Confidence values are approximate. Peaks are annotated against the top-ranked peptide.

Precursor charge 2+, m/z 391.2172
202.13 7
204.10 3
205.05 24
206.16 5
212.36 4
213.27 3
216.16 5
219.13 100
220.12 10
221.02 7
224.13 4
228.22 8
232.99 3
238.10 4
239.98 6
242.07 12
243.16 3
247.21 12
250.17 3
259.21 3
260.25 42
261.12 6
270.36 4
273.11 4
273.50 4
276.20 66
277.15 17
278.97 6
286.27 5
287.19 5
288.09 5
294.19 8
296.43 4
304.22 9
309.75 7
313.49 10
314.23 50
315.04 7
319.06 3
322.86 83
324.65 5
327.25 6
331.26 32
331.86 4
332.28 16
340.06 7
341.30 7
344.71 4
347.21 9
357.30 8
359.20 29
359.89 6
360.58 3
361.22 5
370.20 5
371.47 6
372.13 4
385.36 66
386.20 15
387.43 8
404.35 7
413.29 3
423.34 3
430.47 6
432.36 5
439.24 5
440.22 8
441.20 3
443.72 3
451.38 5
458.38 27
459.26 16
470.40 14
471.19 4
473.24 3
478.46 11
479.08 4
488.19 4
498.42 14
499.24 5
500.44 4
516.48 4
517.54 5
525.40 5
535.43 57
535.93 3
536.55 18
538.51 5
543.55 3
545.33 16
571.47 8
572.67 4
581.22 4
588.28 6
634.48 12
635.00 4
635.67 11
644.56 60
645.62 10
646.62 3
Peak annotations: 219.13 [a2]; 247.21 [b2]; 260.25 [y2]; 276.20 [a3]; 304.22 [b3]; 331.26 [y3]; 478.46 [y4]; 535.43 [y5]; 634.48 [y6]
Likeliest peptide: M(ox)VGFALK
Estimated probability: 98%
Modifications: oxidation on M1; Calculated monoisotopic mass: 780.4204 Da; Error: -0.7 ppm; Matched intensity: 28%; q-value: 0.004; Measured neutral mass: 780.420 Da

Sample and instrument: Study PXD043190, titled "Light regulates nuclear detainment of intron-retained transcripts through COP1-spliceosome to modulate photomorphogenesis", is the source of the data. Species sampled: Arabidopsis thaliana. Conditions of this sample: genotype: DCS4 overexpression (Flag tag); treatment: immunoprecipitation bait DCS4 (Flag tag). The digesting enzyme was trypsin. Setup: Orbitrap Fusion, HCD. The fragment scans are low resolution (about ±0.5 m/z).